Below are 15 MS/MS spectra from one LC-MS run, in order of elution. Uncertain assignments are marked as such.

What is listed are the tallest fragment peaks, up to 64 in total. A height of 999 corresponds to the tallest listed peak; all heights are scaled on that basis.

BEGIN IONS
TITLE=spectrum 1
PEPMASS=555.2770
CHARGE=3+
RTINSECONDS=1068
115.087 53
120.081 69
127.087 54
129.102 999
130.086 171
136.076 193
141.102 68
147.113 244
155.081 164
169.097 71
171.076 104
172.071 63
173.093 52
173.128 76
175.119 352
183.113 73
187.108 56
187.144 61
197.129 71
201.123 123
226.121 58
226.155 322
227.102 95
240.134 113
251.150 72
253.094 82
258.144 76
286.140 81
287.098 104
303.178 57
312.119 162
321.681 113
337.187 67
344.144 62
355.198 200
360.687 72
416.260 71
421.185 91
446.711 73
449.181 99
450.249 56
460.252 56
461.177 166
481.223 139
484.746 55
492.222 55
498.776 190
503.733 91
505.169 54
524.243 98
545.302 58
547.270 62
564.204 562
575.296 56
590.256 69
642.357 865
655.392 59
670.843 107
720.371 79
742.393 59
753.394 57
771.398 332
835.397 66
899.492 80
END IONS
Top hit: M[+15.9949]SKSESPKEPEQLR with an M+2 precursor - 0.99
Calculated monoisotopic mass: 1660.8090 Da | Bond coverage: 7 of 13 | Observed mass: 1662.809 Da (M+2 peak) | Order not shown by the fragments: M1-S6, Q12-L13
Peak assignments:
ion	m/z
b2-CH4SO	171.08
y1	175.12
y5++	321.68
int. PKE-H2O	337.19
int. PKE	355.20
y3	416.26
y7++	450.25
y8++	498.78
y4	545.30
y5	642.36
y6-H2O	753.39
y6	771.40
y7	899.49

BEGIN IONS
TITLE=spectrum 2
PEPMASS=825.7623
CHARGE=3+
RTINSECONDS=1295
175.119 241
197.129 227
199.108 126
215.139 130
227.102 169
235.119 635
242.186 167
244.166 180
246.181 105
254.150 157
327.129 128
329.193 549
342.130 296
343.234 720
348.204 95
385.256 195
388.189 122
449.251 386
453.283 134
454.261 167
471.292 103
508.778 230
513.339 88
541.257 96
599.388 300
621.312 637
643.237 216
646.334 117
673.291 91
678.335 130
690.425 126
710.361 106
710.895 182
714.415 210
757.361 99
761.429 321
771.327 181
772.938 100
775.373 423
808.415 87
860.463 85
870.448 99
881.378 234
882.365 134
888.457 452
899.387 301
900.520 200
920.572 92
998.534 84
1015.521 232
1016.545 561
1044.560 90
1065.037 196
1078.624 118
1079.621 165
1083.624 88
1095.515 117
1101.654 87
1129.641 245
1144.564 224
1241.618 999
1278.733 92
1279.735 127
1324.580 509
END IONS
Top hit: AAWDVEWAVLKC[+57.0215]RLEQLEEK with an M+2 precursor - 0.55
Observed mass: 2474.265 Da (M+2 peak)
Peak assignments:
ion	m/z
y6++	388.19
y5	646.33
y6-H2O	757.36
y6	775.37
y7-H2O	870.45
y7	888.46
y16++	1015.52
y8	1044.56

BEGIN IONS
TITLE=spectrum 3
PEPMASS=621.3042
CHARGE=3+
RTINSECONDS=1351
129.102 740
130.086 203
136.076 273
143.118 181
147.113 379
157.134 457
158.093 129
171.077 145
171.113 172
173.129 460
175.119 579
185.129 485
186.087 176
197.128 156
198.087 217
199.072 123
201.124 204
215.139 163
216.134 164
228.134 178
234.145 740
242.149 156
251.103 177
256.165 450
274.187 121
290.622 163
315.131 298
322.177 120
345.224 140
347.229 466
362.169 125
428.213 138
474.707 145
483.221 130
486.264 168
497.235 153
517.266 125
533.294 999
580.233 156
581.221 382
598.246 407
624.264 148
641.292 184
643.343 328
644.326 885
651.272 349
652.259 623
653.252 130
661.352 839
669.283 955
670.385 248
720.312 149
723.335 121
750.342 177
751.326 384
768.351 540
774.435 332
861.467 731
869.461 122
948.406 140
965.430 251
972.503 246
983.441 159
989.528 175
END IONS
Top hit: TSQHLGSGQSAVRNGSM[+15.9949]K with an M+1 precursor - 0.50 / TSQHLGSGQSAVRN[+0.9840]GSM[+15.9949]K - 0.10
A deamidated peptide is hard to tell from a heavier isotope of the unmodified one.
Observed mass: 1860.891 Da (M+1 peak)
Peak assignments, taking the likeliest candidate:
ion	m/z
y1-H2O	129.10
y1-NH3	130.09
y1	147.11
b2-H2O	171.08
b10-H2O++	483.22
b8-H2O	750.34
b8-NH3	751.33
b8	768.35
b10-H2O	965.43
b10	983.44

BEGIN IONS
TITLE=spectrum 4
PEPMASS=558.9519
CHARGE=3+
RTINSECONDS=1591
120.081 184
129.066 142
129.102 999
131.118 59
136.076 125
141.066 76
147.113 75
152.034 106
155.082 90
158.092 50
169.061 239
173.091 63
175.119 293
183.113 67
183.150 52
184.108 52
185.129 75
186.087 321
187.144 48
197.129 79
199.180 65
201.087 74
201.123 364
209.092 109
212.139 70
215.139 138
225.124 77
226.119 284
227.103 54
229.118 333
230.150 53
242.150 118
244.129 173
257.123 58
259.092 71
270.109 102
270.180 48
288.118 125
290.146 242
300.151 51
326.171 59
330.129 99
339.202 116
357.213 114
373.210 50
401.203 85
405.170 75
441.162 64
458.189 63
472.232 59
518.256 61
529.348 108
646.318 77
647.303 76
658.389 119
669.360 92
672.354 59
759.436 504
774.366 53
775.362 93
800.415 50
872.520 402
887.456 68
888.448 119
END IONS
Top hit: KDLDNAEEKADALNK with an M+1 precursor - 0.70
Observed mass: 1673.834 Da (M+1 peak)
Peak assignments:
ion	m/z
y1-H2O	129.10
y1	147.11
b2-H2O	226.12
b2-NH3	227.10
b2	244.13
b3-H2O	339.20
b3	357.21
y7	759.44

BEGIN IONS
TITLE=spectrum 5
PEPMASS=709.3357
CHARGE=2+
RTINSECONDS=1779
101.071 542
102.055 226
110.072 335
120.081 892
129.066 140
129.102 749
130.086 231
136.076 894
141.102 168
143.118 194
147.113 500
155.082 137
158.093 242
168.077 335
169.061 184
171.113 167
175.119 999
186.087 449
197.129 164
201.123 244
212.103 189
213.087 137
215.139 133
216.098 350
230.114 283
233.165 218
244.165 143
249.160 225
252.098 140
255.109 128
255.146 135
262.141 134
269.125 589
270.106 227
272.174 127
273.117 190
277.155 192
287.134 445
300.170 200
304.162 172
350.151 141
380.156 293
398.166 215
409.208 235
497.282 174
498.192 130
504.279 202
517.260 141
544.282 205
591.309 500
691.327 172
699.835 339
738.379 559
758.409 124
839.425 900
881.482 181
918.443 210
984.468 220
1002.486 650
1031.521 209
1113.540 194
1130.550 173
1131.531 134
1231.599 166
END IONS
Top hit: QGTQ[+0.9840]YTFSSIER - 0.50 / QGTQYTFSSIER with an M+1 precursor - 0.50
A deamidated peptide is hard to tell from a heavier isotope of the unmodified one.
Observed mass: 1416.657 Da
Peak assignments, taking the likeliest candidate:
ion	m/z
a1	101.07
immonium E	102.06
immonium F	120.08
immonium Y	136.08
a2	158.09
b2-H2O	168.08
b2-NH3	169.06
y1	175.12
b2	186.09
int. SI	201.12
b3-H2O	269.13
b3-NH3	270.11
b3	287.13
y2	304.16
b4-H2O	398.17
y4	504.28
y5	591.31
y6	738.38
y7	839.43
y8	1002.49
y9	1131.53

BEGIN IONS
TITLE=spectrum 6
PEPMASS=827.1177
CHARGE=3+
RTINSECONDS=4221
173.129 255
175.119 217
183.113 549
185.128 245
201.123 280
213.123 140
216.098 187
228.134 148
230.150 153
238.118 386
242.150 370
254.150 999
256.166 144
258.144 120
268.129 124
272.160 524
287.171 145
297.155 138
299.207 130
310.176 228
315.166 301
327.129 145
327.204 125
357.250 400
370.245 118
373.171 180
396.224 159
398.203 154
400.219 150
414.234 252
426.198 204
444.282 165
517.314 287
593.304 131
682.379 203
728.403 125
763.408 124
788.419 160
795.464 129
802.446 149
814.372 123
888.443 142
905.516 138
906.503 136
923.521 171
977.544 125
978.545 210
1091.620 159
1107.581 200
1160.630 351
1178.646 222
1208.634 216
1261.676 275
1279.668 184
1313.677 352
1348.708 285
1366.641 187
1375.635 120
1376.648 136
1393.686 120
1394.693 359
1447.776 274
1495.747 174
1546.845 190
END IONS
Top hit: NLIN[+0.9840]QTTAKATLTQM[+15.9949]LNVIFAR with an M+1 precursor - 0.20 / LASTQQSLAEKEAHLANLRIER with an M+1 precursor - 0.05
Observed mass: 2478.331 Da (M+1 peak)
Peak assignments, taking the likeliest candidate:
ion	m/z
y1	175.12
b2	228.13
y14-H2O++	802.45
y9	1107.58
y10	1208.63

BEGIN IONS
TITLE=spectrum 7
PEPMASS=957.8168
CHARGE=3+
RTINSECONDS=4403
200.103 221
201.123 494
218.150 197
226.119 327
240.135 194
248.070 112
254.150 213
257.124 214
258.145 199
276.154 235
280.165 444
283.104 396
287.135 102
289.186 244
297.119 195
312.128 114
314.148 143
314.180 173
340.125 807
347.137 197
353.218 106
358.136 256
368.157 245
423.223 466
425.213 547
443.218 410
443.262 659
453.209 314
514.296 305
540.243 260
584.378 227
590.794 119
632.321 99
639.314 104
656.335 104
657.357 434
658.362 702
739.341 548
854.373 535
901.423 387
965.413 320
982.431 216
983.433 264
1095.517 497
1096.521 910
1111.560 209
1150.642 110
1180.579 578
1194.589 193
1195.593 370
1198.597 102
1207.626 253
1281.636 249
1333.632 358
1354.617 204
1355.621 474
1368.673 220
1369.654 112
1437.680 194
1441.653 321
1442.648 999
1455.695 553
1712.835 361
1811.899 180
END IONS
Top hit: LSAQGQAISVVGSLSSM[+57.0215]SPLEEEAPQAK - 0.25
Observed mass: 2870.429 Da
Peak assignments:
ion	m/z
b2	201.12
y2	218.15
int. GSL-H2O	240.14
b3-H2O	254.15
int. AQG	257.12
int. GSL	258.15
int. SAQ	287.14
int. QGQ	314.15
y4	443.26
y5	514.30
y11-H2O++	590.79
b7-NH3	639.31
b7	656.34
y8	901.42
y10	1111.56
y11-H2O	1180.58
y11	1198.60
y13-H2O	1455.70

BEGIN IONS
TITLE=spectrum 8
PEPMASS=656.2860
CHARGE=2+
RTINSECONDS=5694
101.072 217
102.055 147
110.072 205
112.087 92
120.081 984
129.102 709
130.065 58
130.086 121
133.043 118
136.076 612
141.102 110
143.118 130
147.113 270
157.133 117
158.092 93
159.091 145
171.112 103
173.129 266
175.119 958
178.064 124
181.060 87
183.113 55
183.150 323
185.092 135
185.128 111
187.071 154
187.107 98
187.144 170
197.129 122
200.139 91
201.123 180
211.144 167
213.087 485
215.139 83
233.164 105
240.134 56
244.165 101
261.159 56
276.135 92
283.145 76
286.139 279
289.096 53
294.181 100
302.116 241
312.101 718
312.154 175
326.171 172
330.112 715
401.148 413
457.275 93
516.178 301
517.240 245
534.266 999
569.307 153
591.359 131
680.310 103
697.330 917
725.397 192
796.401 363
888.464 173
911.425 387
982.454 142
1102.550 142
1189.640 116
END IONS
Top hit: C[+39.9949]SVADVYPFDR - 0.70
Observed mass: 1310.557 Da
Peak assignments:
ion	m/z
immonium R-NH3	112.09
immonium F	120.08
immonium Y	136.08
int. VA-CO	143.12
y1-NH3	158.09
int. VA	171.11
y1	175.12
int. AD	187.07
int. SV	187.11
int. VAD	286.14
a3	302.12
b3-H2O	312.10
b3	330.11
b4	401.15
b5	516.18
y4-NH3	517.24
y4	534.27
y5	697.33
y6	796.40
y7	911.43
y8	982.45

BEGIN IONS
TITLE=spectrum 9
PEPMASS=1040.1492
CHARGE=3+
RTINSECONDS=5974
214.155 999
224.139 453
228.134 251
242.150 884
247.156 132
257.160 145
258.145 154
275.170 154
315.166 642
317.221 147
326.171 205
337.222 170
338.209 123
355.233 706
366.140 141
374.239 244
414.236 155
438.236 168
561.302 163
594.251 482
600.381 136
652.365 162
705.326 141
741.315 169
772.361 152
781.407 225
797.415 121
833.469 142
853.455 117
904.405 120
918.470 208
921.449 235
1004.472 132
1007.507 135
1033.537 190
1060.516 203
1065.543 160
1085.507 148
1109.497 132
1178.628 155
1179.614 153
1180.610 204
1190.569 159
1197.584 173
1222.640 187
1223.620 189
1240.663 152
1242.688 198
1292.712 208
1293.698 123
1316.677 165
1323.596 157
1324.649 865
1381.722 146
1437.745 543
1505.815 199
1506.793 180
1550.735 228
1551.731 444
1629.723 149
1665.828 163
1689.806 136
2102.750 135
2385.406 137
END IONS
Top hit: NLQDNFQEDPIQM[+15.9949]SMIIYSC[+57.0215]LKEER with an M+1 precursor - 0.30 / NLQDNFQEDPIQMSM[+15.9949]IIYSC[+57.0215]LKEER with an M+1 precursor - 0.25
Positional isomers that this scan does not fully resolve.
Observed mass: 3117.426 Da (M+1 peak)
Peak assignments, taking the likeliest candidate:
ion	m/z
b2	228.13
y4	561.30
y7	921.45
y16++	1007.51
y9	1197.58

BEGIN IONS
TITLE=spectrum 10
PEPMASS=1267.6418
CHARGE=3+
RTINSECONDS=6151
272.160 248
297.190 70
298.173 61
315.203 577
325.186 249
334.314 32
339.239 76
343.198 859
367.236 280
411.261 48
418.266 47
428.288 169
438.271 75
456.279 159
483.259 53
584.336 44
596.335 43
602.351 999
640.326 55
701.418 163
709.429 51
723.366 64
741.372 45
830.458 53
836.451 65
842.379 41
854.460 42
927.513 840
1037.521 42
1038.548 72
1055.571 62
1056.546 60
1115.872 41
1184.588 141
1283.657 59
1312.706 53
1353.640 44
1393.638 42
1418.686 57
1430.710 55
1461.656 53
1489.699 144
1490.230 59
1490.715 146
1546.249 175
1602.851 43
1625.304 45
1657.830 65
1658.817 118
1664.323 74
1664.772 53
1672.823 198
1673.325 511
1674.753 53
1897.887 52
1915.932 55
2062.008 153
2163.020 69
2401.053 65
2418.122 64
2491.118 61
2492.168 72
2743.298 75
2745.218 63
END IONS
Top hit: ASAILPGVLGSETLSNEVFQESEEEKQPEVPSSLAK with an M+1 precursor - 0.90
Calculated monoisotopic mass: 3798.9051 Da | Bond coverage: 13 of 35 | Observed mass: 3799.904 Da (M+1 peak) | Order not shown by the fragments: A1-I4, P6-V8, G10-V18, F19-E21, S22-E24, E25-K26, P31-S32, S33-K36
Peak assignments:
ion	m/z
int. SAI	272.16
a4	315.20
b4-H2O	325.19
b4	343.20
int. LPGV	367.24
y4	418.27
a5	428.29
b5-H2O	438.27
b5	456.28
int. EKQP	483.26
y6-H2O	584.34
y6	602.35
y7	701.42
b8	709.43
y8	830.46
y9	927.51
y10-NH3	1038.55
y10	1055.57
y12	1312.71
y27++	1489.70
y28++	1546.25
y15	1657.83
y31-NH3++	1664.32
y31++	1672.82
y31++ isotope	1673.33
y17-NH3	1897.89
y18	2062.01

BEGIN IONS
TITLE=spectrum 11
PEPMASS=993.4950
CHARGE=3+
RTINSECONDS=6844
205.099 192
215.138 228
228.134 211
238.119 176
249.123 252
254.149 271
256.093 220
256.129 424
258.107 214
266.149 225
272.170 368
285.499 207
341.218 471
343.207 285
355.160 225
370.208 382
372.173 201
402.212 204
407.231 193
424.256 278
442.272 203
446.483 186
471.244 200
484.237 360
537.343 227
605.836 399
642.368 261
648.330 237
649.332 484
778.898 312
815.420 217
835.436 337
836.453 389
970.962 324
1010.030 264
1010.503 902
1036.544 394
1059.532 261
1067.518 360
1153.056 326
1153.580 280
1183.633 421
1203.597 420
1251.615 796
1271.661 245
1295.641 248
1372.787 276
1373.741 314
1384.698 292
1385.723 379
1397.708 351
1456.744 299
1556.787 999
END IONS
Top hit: GLPDPQDIISQSLQSPSQQAAKSFYDR with an M+2 precursor - 0.40
Observed mass: 2977.463 Da (M+2 peak)
Peak assignments:
ion	m/z
y6	815.42
y17++	970.96
b10	1036.54
y9-H2O	1067.52
b12	1251.62
y12	1397.71

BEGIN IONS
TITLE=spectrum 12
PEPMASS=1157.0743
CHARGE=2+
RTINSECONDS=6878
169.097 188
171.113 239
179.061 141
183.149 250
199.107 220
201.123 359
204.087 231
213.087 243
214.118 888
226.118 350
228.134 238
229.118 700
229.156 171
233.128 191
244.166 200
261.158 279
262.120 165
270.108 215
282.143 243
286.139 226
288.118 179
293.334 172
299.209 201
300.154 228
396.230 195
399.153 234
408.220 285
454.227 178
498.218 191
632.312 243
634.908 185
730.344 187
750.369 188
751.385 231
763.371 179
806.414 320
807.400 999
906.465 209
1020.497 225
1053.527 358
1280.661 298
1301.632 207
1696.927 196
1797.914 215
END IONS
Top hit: VEGTEPTTAFNLFVGNLN[+0.9840]FNK - 0.55 / VEGTEPTTAFNLFVGN[+0.9840]LNFNK - 0.40
Positional isomers that this scan does not fully resolve.
Observed mass: 2312.134 Da
Peak assignments, taking the likeliest candidate:
ion	m/z
a2	201.12
b2	229.12
y2	261.16
int. EGT-H2O	270.11
int. PTT-H2O	282.14
b3	286.14
int. EGT	288.12
int. PTT	300.15
y3	408.22
b5-H2O	498.22
y6	750.37
y7	807.40
y8	906.47
y9	1053.53
y11	1280.66
y16	1797.91

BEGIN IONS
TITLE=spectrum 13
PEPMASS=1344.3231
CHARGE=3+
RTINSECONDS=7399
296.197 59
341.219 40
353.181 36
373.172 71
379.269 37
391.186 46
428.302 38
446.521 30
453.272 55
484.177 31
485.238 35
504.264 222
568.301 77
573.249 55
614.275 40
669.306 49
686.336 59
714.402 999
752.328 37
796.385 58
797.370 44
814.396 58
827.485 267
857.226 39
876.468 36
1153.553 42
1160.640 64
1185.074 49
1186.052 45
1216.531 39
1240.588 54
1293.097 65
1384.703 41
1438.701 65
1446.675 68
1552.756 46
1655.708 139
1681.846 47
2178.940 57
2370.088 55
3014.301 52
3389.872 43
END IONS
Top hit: ISIENEQLVIGSYSQ[+0.9840]PSDSWDKDYDSFVLPLLEDK - 0.60 / ISIENEQLVIGSYSQPSDSWDKDYDSFVLPLLEDK with an M+1 precursor - 0.20
A deamidated peptide is hard to tell from a heavier isotope of the unmodified one.
Observed mass: 4029.947 Da
Peak assignments, taking the likeliest candidate:
ion	m/z
b3-H2O	296.20
int. QLV	341.22
y3-H2O	373.17
y3	391.19
int. PLLE	453.27
int. NEQL	485.24
y4	504.26
int. PLLED	568.30
b6-NH3	669.31
b6	686.34
y6	714.40
b7-H2O	796.39
b7-NH3	797.37
b7	814.40
y7	827.49
y10	1160.64
y20++	1185.07
y21-H2O++	1240.59
y22++	1293.10
y25++	1446.68
y27++	1552.76
y14	1681.85

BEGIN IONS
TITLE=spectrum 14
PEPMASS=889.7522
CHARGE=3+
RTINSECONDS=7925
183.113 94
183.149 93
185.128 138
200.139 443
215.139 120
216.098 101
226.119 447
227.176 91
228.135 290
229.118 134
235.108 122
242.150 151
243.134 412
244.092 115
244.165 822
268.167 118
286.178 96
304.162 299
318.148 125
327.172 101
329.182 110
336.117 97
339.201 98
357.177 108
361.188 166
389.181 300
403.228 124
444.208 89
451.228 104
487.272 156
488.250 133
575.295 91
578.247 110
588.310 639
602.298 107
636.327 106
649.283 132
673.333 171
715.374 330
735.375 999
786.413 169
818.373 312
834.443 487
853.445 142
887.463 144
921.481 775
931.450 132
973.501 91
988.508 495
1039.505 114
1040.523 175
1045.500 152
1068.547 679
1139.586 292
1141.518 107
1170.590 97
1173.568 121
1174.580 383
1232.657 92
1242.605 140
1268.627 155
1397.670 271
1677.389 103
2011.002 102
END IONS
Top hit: YGDELAWSEVENVWTTLADGWPK with an M+1 precursor - 0.80 / YGDELAWSEVEN[+0.9840]VWTTLADGWPK - 0.15
A deamidated peptide is hard to tell from a heavier isotope of the unmodified one.
Observed mass: 2666.235 Da (M+1 peak)
Peak assignments, taking the likeliest candidate:
ion	m/z
y2	244.17
b3	336.12
y4	487.27
b5	578.25
y5	602.30
b6	649.28
y6	673.33
y7	786.41
y8	887.46
y9	988.51
y10	1174.58

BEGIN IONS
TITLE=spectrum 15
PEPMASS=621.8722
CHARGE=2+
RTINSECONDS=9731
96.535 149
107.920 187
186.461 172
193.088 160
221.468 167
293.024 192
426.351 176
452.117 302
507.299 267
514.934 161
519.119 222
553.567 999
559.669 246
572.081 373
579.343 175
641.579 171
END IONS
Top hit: LKHQPGHLRR with an M+1 precursor - 0.50
Observed mass: 1241.730 Da (M+1 peak)
Peak assignments:
ion	m/z
b4	507.30

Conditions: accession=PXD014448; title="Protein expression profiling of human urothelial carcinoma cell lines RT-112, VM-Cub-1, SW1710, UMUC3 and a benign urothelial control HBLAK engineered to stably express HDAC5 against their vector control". The sample analysed here came from Homo sapiens. Cells lysed in urea/thiourea/CHAPS buffer, proteins stacked in acrylamide gel, in-gel trypsin digestion; label-free LC-MS on Ultimate 3000 RSLC with 2 h gradient and Q Exactive Plus, data-dependent top10; MaxQuant LFQ. Sample details: strain: SW1710; material: cultured cells; genotype: empty vector control; health: urothelial carcinoma; medium: DMEM GlutaMAX with 10% fetal calf serum. The protease here was trypsin. These are HCD spectra.